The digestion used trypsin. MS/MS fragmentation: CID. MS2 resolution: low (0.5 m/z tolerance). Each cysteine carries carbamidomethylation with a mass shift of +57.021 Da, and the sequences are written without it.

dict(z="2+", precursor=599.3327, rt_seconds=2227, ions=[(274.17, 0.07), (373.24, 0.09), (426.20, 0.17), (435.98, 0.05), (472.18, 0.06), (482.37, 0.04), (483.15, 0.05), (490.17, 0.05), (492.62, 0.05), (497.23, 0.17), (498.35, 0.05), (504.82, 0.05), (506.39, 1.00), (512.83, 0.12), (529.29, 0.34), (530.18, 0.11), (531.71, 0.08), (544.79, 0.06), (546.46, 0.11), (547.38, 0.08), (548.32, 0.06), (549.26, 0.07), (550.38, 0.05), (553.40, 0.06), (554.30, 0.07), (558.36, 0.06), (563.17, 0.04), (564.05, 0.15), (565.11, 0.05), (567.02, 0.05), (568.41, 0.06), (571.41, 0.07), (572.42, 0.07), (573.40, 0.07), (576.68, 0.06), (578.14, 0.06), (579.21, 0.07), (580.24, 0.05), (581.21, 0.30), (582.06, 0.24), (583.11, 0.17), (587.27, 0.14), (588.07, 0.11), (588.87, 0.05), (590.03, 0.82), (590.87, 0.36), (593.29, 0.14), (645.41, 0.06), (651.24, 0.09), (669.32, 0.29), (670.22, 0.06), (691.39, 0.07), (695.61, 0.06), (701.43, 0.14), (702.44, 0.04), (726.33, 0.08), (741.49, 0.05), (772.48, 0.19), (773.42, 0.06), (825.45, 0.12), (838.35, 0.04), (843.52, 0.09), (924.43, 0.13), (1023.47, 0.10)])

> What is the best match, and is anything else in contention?
* ADPAAATAGVVVR (99%)

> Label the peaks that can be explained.
y2 274.17, y3 373.24, b5 426.20, y4 472.18, b6 497.23, b6 13C 498.35, y11++ 506.39, y5 529.29, y5 13C 530.18, y12++ 564.05, precursor-H2O++ 590.03, b8-H2O 651.24, b8 669.32, b8 13C 670.22, y7 701.43, y7 13C 702.44, b9 726.33, y8 772.48, y8 13C 773.42, b10 825.45, y9 843.52, b11 924.43, b12 1023.47

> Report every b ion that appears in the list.
b5, b6, b8, b9, b10, b11 and b12.

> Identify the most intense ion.
What appears at m/z 506.39 is y11++, namely the last 11 residues (PAAATAGVVVR), charge 2+.

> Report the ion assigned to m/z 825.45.
m/z 825.45 is labelled b10, which refers to the first 10 residues (ADPAAATAGV), charge 1+.

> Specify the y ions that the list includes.
y2, y3, y4, y5, y7, y8, y9, y11 and y12.